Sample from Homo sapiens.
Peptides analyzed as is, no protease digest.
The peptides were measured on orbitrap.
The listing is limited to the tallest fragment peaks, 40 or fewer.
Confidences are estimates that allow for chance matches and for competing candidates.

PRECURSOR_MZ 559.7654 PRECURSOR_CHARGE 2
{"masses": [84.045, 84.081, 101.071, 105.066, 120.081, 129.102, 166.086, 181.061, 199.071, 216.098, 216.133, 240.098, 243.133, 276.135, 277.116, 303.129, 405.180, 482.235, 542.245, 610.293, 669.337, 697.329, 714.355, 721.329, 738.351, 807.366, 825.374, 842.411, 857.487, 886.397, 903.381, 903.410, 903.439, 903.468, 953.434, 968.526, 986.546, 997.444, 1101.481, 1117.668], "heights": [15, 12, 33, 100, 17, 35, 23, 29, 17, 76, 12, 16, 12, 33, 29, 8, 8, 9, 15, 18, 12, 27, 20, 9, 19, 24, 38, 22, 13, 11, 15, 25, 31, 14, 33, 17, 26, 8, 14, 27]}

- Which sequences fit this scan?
  SQSKEHQQF [0.99]

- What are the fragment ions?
  y1 (166.09), y7 (903.44), b2 (216.10), b3 (303.13), b6 (697.33), b7 (825.37), b8 (953.43), y2-H2O (276.14), y2-NH3 (277.12), y3-NH3 (405.18), y4-NH3 (542.25), y7-NH3 (886.40), b2-NH3 (199.07), b7-H2O (807.37), internal-SKEH (482.24), immonium E-H2O (84.05), immonium K-NH3 (84.08), immonium Q (101.07), immonium F (120.08)

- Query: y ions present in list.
  y1 and y7.

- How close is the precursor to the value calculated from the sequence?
  m/z calculated: 559.7649. Resulting error: +0.9 ppm.